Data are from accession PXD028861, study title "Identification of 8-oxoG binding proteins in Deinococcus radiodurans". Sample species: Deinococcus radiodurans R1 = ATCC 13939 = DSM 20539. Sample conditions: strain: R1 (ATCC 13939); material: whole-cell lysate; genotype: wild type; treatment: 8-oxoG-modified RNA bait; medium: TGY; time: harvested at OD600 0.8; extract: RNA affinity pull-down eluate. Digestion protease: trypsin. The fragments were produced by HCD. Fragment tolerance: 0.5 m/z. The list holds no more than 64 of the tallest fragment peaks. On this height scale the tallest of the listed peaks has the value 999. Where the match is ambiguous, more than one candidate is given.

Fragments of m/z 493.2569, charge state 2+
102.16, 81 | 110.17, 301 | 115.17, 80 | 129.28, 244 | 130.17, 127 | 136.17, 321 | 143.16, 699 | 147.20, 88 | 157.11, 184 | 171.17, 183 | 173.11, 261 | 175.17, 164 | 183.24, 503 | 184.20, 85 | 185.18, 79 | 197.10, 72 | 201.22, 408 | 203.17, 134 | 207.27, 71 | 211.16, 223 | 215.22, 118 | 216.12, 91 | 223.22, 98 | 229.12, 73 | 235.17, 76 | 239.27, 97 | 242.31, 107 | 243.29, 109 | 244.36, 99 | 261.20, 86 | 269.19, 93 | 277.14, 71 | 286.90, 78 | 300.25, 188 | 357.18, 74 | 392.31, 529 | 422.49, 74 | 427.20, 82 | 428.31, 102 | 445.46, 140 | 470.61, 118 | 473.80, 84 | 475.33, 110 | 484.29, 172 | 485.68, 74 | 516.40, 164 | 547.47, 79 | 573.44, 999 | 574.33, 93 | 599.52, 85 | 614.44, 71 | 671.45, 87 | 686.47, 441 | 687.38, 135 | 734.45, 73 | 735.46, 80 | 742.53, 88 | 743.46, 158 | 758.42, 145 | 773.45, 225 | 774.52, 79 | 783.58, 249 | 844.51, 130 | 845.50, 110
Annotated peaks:
y4 445.46
y5 516.40
y6 573.44
y7 686.47
y8 783.58
y8^2+ 392.31
b2 203.17
b3 300.25
y4-NH3 428.31
a2 or y1 175.17
prec-H2O^2+ 484.29
y6 M+1 574.33
y7 M+1 687.38
Sequence: SDPLGAQAAR, very strong, 99%
Mass error: +0.4 ppm; Share of listed intensity explained: 33%; Bonds covered: 5 of 9; Protein: Uncharacterized protein (DR_0540, Q9RWX5); Organism: Deinococcus radiodurans